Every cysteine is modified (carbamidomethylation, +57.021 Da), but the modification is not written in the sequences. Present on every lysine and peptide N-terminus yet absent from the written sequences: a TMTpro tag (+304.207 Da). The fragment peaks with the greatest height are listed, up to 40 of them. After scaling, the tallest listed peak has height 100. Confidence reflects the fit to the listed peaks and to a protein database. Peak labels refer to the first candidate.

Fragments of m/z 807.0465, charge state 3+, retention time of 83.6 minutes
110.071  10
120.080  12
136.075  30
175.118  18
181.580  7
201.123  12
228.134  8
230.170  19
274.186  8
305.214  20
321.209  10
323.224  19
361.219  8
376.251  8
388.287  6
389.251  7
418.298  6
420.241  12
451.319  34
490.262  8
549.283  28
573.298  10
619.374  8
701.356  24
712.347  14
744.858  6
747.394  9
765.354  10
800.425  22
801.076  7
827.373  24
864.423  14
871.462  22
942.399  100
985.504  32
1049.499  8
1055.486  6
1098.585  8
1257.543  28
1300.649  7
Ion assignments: 175.118 = y1 +R; 274.186 = y2 +V; 361.219 = y3 +S; 490.262 = y4 +E; 765.354 = y6 +QM(+15.99); 864.423 = y7 +V; 1049.499 = y9 +NA; 420.241 = b1 +D; 549.283 = b2 +E; 712.347 = b3 +Y; 827.373 = b4 +D; 942.399 = b5 +D; 1055.486 = b6 +L; 1257.543 = b8 +SD; 573.298 = y5-CH4SO; 701.356 = y6-CH4SO; 800.425 = y7-CH4SO; 871.462 = y8-CH4SO; 985.504 = y9-CH4SO; 1098.585 = y10-CH4SO; 1300.649 = y12-CH4SO; 201.123 = LS internal; 228.134 = LN internal; 136.075 = imm Y; 305.214 = intact tag
Putative peptide: DEYDDLSDLNAVQM(+15.99)ESVR, probability 99%
Theoretical neutral mass: 2418.1181 Da; Share of listed intensity explained: 74%; Cleavages seen: 14 of 17; Protein match: Membrane-associated progesterone receptor component 2 (Pgrmc2, Q80UU9); Protein positions: 161-178; Organism: Mus musculus

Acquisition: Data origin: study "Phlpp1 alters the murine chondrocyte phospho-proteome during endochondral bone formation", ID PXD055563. Source organism: Mus musculus. Conditions of this sample: material: chondrocytes; extract: total protein (unenriched); fraction: 04. Protein cleavage by trypsin. MS instrument: Orbitrap Fusion Lumos.